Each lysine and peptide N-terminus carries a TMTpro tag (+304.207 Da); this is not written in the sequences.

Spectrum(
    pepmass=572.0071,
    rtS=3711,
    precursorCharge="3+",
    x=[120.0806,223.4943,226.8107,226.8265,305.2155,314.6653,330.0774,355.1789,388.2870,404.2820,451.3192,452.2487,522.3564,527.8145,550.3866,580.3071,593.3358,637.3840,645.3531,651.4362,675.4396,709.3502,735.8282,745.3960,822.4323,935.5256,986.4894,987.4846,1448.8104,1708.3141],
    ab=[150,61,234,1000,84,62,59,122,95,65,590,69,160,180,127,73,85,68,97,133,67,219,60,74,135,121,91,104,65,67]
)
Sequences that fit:
1) M[Oxidation]QEILQTVK - 99%
Organism: Bdellovibrio bacteriovorus
Neutral mass: 1712.999 Da
Peak annotations: whole tag (305.2155); y1 (451.3192); b1 (452.2487); y2 (550.3866); b2 (580.3071); b3-CH4SO (645.3531); y3 (651.4362); b3 (709.3502); b4 (822.4323); b5 (935.5256)

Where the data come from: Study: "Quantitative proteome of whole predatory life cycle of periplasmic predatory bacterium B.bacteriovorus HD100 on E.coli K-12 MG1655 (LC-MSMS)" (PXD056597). Taxonomy: Bdellovibrio bacteriovorus HD100. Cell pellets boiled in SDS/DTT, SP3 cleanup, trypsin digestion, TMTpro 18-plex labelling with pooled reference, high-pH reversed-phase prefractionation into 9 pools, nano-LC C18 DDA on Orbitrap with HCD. Sample conditions: strain: HD100 and K-12 MG1655; material: cell pellet; genotype: wild type; medium: Ca/HEPES buffer. The proteins underwent trypsin digestion. Data were collected on Orbitrap Fusion Lumos.